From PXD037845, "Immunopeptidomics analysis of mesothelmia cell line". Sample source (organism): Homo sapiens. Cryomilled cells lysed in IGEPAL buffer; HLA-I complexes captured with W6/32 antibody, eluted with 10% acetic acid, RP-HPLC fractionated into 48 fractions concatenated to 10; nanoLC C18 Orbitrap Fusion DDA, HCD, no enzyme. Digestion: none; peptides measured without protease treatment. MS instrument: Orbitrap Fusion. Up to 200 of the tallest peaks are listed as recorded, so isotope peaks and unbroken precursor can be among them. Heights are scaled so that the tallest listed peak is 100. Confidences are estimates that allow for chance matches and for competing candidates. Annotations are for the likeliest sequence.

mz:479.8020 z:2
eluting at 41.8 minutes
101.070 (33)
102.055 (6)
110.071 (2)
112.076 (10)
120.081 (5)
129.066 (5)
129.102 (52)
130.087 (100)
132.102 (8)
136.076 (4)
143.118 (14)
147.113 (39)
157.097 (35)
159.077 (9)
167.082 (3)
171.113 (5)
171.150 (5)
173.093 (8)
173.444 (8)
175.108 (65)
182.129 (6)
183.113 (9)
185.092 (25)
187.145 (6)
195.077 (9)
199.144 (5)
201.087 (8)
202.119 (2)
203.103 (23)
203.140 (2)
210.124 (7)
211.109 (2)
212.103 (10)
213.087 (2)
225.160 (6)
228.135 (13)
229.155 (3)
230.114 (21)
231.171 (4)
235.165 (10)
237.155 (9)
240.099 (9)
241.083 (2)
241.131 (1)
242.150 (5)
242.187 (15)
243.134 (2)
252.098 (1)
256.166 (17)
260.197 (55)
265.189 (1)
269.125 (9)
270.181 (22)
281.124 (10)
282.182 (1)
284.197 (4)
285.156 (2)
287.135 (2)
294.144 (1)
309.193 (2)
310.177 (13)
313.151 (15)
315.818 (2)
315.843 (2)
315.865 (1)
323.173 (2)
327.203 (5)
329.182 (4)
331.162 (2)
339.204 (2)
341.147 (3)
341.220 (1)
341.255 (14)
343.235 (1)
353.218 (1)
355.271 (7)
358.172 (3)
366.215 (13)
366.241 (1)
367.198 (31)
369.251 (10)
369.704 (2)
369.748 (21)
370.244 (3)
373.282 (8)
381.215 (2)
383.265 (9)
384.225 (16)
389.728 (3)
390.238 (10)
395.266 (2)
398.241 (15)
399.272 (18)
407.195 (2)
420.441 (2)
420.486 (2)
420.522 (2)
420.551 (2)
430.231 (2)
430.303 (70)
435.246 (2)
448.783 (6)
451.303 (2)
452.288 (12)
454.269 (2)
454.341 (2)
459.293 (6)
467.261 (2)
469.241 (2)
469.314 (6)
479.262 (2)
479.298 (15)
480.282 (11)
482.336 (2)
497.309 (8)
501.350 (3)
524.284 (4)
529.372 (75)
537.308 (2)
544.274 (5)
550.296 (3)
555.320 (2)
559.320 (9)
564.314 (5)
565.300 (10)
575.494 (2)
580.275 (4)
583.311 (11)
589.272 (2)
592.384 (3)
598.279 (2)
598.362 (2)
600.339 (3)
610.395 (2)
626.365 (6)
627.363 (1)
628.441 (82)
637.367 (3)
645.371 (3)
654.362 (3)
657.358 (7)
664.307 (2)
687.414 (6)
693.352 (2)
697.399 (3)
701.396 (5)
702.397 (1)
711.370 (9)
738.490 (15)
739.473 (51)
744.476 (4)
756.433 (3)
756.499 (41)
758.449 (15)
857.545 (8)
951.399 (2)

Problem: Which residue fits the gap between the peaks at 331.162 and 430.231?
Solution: Measured gap 99.069 versus residue mass 99.068: a match to valine (V).

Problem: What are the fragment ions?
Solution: y1 at 147.113, y2 at 260.197, y3 at 373.282, y4 at 430.303, y5 at 529.372, y5²⁺ at 265.189, y6 at 628.441, y7 at 756.499, y8 at 857.545, b2 at 203.103, b3 at 331.162, b4 at 430.231, y1-H2O at 129.102, y1-NH3 at 130.087, y2-H2O at 242.187, y3-H2O at 355.271, y7-NH3 at 739.473, y7-NH3²⁺ at 370.244, b2-H2O at 185.092, b3-H2O at 313.151, a2 at 175.108, int. GI-CO at 143.118, int. VG at 157.097, int. GI at 171.113, int. VV-CO at 171.150, int. VV at 199.144, int. TQ-CO at 202.119, int. TQ-H2O at 212.103, int. QV at 228.135, int. TQ at 230.114, int. VVG at 256.166, int. VGI at 270.181, int. GIL at 284.197, int. QVV at 327.203, int. TQV at 329.182, int. VVGI at 369.251, int. VGIL at 383.265, int. QVVG at 384.225, imm Q at 101.070

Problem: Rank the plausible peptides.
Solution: TTQVVGILK (confident, 99%)

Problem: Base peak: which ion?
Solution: The annotation at m/z 130.087 is y1-NH3, which stands for the last residue (K), charge 1+ after loss of ammonia.

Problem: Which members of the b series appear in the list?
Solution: b2, b3 and b4.

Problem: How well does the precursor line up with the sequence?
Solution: +3.7 ppm, based on a calculated m/z of 479.8002.

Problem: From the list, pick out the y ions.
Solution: y1, y2, y3, y4, y5, y6, y7 and y8.